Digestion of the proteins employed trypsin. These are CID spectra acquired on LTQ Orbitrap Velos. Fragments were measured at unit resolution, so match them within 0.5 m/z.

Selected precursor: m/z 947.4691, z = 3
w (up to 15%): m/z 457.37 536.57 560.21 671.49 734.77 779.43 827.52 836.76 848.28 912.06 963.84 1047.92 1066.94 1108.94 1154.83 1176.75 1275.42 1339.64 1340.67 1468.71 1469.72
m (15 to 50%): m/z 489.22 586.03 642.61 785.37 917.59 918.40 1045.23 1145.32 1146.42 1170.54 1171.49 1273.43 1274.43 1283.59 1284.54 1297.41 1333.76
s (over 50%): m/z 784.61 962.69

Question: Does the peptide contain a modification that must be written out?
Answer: Yes. What should be reported: a TMT 6/10/11-plex tag on the N-terminus and N-ethylmaleimide on C14.

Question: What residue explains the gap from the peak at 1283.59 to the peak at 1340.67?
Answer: The gap amounts to 57.08; the matching residue is glycine (G) at residue mass 57.02.

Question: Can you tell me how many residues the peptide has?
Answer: A total of 22 residues.

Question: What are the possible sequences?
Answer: [+229.1629]-VQQEIDEVIGQVQC[+125.0477]PEMADQAR (prob. 99%)

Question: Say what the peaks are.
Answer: 784.61: b12++, 962.69: b14++, 917.59: y8, 1273.43: y10, 1145.32: y9, 1283.59: b9, 1146.42: y9 13C, 1284.54: b9 13C, 1333.76: b21++, 1170.54: b8, 489.22: y4, 1176.75: b18++, 560.21: y5, 779.43: y13++, 848.28: b13++, 734.77: b11++, 1340.67: b10, 1468.71: b11, 1469.72: b11 13C, 457.37: b2, 827.52: b5